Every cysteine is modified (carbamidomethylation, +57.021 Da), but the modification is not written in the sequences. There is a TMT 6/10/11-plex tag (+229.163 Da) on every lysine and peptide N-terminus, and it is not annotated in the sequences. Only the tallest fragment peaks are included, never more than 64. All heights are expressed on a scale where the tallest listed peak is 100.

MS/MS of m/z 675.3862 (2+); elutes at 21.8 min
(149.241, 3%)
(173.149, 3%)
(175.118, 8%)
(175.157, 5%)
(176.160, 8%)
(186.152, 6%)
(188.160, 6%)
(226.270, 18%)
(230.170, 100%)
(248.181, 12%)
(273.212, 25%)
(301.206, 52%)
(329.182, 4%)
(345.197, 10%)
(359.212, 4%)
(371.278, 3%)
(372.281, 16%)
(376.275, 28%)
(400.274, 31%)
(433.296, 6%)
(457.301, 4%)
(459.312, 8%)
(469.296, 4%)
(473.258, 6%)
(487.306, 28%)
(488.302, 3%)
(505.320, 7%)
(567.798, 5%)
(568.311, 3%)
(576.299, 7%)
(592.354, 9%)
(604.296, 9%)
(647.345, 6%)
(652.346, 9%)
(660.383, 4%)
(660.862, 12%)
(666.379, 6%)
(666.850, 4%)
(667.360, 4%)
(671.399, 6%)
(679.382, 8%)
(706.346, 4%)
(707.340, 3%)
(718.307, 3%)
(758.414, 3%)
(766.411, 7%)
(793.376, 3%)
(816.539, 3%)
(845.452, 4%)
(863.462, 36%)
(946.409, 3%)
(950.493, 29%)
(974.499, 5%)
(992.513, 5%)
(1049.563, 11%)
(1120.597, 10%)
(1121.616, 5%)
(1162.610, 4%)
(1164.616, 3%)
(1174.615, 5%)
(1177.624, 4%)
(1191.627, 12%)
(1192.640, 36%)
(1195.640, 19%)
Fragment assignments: 230.170 intact tag; 273.212 a1; 301.206 b1; 372.281 a2; 376.275 y1; 400.274 b2; 459.312 a3; 469.296 b3-H2O; 487.306 b3; 505.320 y2; 592.354 y3; 666.379 parent-H2O++; 671.399 b5; 679.382 y4; 758.414 b6; 766.411 y5; 845.452 b7; 863.462 y6; 950.493 y7; 974.499 b8; 1049.563 y8
Putative IDs:
  AVSPSSSEK (0.99)
PTMs: only the fixed ones
Chemical formula: C52[13C]8H102N12[15N]2O20
Monoisotopic mass: 1348.7604 Da
Share of listed intensity explained: 59%
Backbone bonds with an ion: 8 of 8
Source protein: Nucleolar protein 8 (NOL8, Q76FK4)
Residues: 658-666
Organism: Homo sapiens
Precursor neutral mass: 1348.758 Da

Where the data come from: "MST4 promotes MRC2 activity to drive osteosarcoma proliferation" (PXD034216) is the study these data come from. The sample comes from Homo sapiens. The sample: strain: SaOS-2; material: osteosarcoma cells; tmt mix: MST4 overexpression and empty vector control, three replicates each. The digesting enzyme was trypsin. Spectra were acquired by HCD fragmentation; the instrument was Orbitrap Fusion.